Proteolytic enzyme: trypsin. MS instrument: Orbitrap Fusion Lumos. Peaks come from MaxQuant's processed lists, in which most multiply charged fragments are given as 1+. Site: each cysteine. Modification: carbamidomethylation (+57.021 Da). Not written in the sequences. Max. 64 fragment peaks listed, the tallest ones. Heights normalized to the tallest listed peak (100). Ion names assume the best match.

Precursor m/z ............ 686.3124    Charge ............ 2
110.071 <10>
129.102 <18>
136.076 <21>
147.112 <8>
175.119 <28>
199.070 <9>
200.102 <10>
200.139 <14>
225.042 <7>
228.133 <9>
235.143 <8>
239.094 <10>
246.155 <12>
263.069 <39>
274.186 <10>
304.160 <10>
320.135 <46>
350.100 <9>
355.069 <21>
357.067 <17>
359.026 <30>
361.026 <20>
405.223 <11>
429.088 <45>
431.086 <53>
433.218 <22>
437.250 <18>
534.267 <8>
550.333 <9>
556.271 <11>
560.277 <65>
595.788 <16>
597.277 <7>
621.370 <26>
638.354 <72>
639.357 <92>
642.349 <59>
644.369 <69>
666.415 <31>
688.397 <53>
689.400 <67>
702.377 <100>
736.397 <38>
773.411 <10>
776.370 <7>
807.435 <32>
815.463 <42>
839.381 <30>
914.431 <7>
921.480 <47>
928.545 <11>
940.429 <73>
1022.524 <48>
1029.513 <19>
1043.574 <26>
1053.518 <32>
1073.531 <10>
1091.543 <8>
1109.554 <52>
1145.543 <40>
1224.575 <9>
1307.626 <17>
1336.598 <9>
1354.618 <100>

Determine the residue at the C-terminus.
Arginine, written R.

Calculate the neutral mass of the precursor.
1370.610 Da, where the mass equals 2 times (m/z − 1.00728).

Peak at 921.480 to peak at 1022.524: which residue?
The residue mass of threonine (T) is 101.048, which matches the gap of 101.044.

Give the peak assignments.
  136.076 imm. Y
  175.119 y1
  199.070 b2-CH4SO
  263.069 b2
  274.186 y2
  350.100 b3
  437.250 y3
  550.333 y4
  621.370 y5
  736.397 y6
  807.435 y7
  921.480 y8
  1022.524 y9
  1091.543 y10-H2O
  1109.554 y10
  1224.575 y11

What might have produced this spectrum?
M[+15.9949]DSTNADALYVR
P(correct): 0.99
Lower-ranked matches: none

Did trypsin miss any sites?
Zero.

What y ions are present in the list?
y1, y2, y3, y4, y5, y6, y7, y8, y9, y10 and y11.

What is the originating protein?
DnaJ homolog subfamily C member 7 (Dnajc7, Q9QYI3), residues 205 to 216.

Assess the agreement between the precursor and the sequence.
The deviation from the calculated m/z of 686.3141 is -2.5 ppm.